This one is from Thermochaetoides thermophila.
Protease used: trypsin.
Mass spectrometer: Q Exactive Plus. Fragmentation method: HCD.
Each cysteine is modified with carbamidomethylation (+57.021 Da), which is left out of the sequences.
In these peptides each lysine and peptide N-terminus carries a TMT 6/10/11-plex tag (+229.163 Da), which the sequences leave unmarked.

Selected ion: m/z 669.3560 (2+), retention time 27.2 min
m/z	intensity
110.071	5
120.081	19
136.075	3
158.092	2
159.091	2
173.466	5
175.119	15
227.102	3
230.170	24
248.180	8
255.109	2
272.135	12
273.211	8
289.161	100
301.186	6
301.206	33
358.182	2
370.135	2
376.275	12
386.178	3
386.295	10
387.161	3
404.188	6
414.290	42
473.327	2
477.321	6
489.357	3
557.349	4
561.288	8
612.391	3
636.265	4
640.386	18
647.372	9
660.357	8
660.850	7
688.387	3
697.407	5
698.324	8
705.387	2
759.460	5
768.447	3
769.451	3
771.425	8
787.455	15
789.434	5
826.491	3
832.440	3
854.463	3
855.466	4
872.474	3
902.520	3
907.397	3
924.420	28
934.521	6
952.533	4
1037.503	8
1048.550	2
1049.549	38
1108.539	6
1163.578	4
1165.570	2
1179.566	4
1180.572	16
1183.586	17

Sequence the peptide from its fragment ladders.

Precursor neutral mass is 1336.697 Da (m/z 669.3560, charge state 2+).

The y ions, taken from the C-terminus, build up from water plus a proton (19.018):
y1 175.119: +156.101 = R
y2 289.161: +114.042 = N
y3 404.188: +115.027 = a mass that would fit D
y5 698.324: +294.136 = a mass that would fit F + F
y7 924.420: +226.096 = a gap consistent with E + P
y8 1037.503: +113.083 = L/I
Going from the last y ion to the whole peptide (MH+): 300.20 = A with the terminal +229.16

b series, read from the N-terminus, beginning at a proton (1.007):
b1 301.206: +300.199 = A with the terminal +229.16
b2 414.290: +113.084 = L/I
b4 640.386: +226.096 = a gap consistent with E + P
b5 787.455: +147.069 = F
b6 934.521: +147.066 = F
b7 1049.549: +115.028 = a mass that would fit D
MH+ minus water minus the last b ion: 270.15 = a gap consistent with N + R

Partial sequence: AL[226.096]FF[115.028]NR. Any L could be I.

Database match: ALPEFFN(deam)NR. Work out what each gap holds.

- PE: calculated 226.095, observed 226.096
- N(deam): calculated 115.027, observed 115.028
Total: 1336.698 Da calculated, 1336.697 Da from the precursor.

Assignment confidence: high, 99%
Peak assignments: 120.08 (immonium F) | 158.09 (y1-NH3+) | 175.12 (y1+) | 227.10 (PE internal) | 230.17 (intact tag) | 272.14 (y2-NH3+) | 273.21 (a1+) | 289.16 (y2+) | 301.21 (b1+) | 386.18 (y3-H2O+) | 386.30 (a2+) | 387.16 (y3-NH3+) | 404.19 (y3+) | 414.29 (b2+) | 612.39 (a4+) | 636.27 (PEFFN(deam) internal) | 640.39 (b4+) | 698.32 (y5+) | 759.46 (a5+) | 787.46 (b5+) | 907.40 (y7-NH3+) | 924.42 (y7+) | 934.52 (b6+) | 1037.50 (y8+) | 1049.55 (b7+)